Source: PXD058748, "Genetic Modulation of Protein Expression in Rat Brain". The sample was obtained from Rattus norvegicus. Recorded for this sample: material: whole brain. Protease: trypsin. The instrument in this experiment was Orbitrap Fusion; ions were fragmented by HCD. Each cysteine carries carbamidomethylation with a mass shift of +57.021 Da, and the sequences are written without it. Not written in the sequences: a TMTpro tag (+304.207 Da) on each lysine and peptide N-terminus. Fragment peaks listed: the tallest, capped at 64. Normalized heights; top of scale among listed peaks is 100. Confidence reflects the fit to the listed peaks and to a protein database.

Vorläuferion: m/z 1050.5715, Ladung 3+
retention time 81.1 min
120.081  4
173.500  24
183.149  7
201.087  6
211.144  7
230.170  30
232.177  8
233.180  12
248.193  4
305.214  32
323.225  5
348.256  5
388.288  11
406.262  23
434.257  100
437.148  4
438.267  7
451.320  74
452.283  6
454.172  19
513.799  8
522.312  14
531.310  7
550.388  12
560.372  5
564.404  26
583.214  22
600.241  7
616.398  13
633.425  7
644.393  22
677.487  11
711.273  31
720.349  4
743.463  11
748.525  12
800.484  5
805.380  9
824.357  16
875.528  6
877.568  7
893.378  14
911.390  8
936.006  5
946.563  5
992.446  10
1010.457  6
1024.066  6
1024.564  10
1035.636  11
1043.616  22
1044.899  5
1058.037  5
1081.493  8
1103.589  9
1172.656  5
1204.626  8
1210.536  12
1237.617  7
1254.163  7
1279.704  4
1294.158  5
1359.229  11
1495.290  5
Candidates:
1) EPIVGSTDYGKDEDSAEALLK	99%
Molecular formula: C120[13C]21H228N26[15N]6O47
Error: -1.1 ppm
Matched intensity: 50%
Bonds covered: 13 of 20
Precursor neutral mass: 3148.693 Da
Order not fixed by the main ion series: S6-D8, Y9-D12, E13-D14, S15-A16
Fragment matches: 451.320 -> y1, 564.404 -> y2, 677.487 -> y3, 748.525 -> y4, 877.568 -> y5, 1035.636 -> y7, 1279.704 -> y9, 1024.066 -> y13 2+, 434.257 -> b1, 531.310 -> b2, 644.393 -> b3, 743.463 -> b4, 800.484 -> b5, 1103.589 -> b8, 936.006 -> b12 2+, 1058.037 -> b14 2+, 406.262 -> a1, 616.398 -> a3, 1044.899 -> prec-NH3 3+, 183.149 -> internal-PI-CO, 201.087 -> internal-AE, 211.144 -> internal-PI, 305.214 -> cleaved tag, 1024.564 -> y13 2+ isotope